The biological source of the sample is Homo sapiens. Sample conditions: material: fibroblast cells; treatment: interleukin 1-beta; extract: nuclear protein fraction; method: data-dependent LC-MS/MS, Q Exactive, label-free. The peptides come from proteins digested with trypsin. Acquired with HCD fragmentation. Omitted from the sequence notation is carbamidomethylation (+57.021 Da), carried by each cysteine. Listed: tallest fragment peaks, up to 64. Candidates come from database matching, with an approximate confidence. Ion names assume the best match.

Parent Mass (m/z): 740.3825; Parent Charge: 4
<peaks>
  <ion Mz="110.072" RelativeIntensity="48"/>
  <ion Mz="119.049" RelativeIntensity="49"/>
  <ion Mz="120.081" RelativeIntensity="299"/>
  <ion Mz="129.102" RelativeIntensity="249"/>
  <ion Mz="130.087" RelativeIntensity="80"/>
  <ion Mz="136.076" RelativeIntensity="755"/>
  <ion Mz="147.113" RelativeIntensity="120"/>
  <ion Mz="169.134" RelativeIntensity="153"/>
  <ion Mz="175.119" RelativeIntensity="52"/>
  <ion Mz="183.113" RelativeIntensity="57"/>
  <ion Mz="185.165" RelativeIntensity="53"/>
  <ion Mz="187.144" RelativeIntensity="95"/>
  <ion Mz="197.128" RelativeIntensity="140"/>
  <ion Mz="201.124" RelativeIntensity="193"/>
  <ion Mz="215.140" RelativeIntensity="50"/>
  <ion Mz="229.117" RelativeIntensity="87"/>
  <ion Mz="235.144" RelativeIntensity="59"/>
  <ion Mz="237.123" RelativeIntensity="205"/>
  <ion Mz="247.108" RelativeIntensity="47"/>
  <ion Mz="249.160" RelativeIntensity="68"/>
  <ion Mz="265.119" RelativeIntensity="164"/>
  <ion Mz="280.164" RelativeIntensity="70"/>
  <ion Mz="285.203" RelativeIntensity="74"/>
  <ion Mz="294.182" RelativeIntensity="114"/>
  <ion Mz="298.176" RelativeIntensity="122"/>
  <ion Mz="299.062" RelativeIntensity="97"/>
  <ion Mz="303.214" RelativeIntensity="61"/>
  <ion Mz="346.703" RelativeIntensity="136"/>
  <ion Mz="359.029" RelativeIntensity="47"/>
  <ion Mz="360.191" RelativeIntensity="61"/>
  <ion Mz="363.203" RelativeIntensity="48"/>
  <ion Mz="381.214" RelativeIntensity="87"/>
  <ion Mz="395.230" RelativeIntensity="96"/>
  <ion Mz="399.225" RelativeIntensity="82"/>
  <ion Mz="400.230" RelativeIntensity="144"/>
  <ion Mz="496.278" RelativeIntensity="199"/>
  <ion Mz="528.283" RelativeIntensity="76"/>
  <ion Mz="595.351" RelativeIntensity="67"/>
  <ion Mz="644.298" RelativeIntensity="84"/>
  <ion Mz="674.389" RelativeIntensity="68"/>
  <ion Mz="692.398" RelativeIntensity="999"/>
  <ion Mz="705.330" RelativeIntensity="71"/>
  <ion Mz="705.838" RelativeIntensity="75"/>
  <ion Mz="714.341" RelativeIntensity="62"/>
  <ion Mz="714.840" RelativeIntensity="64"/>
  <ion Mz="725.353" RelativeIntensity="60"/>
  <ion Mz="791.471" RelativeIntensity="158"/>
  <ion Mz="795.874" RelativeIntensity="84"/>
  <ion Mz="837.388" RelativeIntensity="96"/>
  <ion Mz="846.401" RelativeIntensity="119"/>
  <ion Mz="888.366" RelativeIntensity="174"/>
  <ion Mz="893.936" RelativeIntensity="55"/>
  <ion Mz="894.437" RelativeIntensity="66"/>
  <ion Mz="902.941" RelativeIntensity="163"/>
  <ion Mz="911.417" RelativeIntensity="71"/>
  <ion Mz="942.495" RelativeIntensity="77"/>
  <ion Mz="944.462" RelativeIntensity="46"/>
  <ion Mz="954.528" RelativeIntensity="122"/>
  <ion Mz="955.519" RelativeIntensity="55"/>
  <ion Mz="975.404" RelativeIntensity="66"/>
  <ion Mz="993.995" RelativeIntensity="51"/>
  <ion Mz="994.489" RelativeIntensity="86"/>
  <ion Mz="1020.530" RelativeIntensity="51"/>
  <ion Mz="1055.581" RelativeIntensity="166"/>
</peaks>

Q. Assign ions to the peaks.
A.
| m/z | ion |
|---|---|
| 692.398 | y6 |
| 136.076 | Imm-Y |
| 120.081 | Imm-F |
| 129.102 | y1-18 |
| 237.123 | int(YT-28) |
| 496.278 | y4 |
| 201.124 | int(VT) |
| 888.366 | b7 |
| 1055.581 | y9 |
| 265.119 | int(YT) |
| 902.941 | b15^2+ |
| 791.471 | y7 |
| 169.134 | int(VP-28) |
| 400.230 | b3 |
| 197.128 | int(VP) |
| 346.703 | y6^2+ |
| 954.528 | y8 |
| 298.176 | y5^2+ |
| 147.113 | y1 |
| 846.401 | b14^2+ |
| 294.182 | y2 |
| 395.230 | y3 |
| 837.388 | b14-18^2+ |
| 187.144 | int(TL-28) |
| 994.489 | b17-17^2+ |
| 795.874 | b13^2+ |
| 644.298 | b5 |
| 399.225 | int(PVTT) |
| 130.087 | y1-17 |
| 705.838 | b12-18^2+ isotope |
| 285.203 | b2 |
| 705.330 | b12-18^2+ |
| 674.389 | y6-18 |
| 595.351 | y5 |
| 894.437 | b15-17^2+ |
| 975.404 | b8 |
| 714.840 | b12^2+ isotope |
| 714.341 | b12^2+ |
| 360.191 | int(YVP) |
| 183.113 | int(VT-18) |
| 893.936 | b15-18^2+ |
| 993.995 | b17-18^2+ |
| 215.140 | int(TL) |
| 247.108 | int(YT-18) |

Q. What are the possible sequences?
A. {"KRN[Deamidated]EDEDSPNKLYTLVTYVPVTTFK": 0.99}

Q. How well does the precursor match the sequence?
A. Referenced to the computed m/z of 740.3828, the error is -0.4 ppm.

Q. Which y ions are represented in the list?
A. y1, y2, y3, y4, y5, y6, y7, y8 and y9.